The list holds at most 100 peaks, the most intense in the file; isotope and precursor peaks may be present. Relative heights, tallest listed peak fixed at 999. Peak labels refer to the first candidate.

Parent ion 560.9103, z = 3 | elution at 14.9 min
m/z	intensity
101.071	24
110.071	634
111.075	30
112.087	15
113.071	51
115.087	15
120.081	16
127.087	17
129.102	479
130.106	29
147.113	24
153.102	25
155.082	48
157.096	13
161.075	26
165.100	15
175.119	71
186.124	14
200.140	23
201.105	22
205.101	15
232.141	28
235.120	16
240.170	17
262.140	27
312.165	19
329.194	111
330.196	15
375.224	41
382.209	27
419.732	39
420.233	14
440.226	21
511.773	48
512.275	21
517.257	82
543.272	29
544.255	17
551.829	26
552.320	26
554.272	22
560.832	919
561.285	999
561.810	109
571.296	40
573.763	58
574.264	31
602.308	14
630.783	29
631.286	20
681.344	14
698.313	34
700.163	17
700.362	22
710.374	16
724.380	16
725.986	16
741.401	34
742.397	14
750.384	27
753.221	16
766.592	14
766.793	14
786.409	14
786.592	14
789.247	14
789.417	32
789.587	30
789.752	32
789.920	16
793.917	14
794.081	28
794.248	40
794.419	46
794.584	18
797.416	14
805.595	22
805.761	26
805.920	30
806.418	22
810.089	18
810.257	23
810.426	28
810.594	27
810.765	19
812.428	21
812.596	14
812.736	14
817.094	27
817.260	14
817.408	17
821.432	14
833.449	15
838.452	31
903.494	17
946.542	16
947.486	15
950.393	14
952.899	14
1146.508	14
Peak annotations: 147.113 is y1; 698.313 is y8; 950.393 is y10; 1146.508 is y12; 573.763 is y12(2+); 630.783 is y13(2+); 129.102 is y1-18; 186.124 is y2-18; 161.075 is a2; 110.071 is H immonium; 111.075 is H immonium+i; 130.106 is y1-18+i; 574.264 is y12(2+)+i; 631.286 is y13(2+)+i
Interpretation: GMTMNPVDHPN[Ammonia-loss]GGGEGK (less likely)

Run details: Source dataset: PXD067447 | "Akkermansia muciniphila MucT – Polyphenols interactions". This sample is of Akkermansia muciniphila ATCC BAA-835 origin. Sample conditions: strain: MucT (ATCC BAA-835); material: cells; medium: basal medium; treatment: vehicle control; time: 12 h. Protein digestion was performed with trypsin. The mass spectrometer used was Orbitrap Exploris 480, with HCD as the fragmentation method.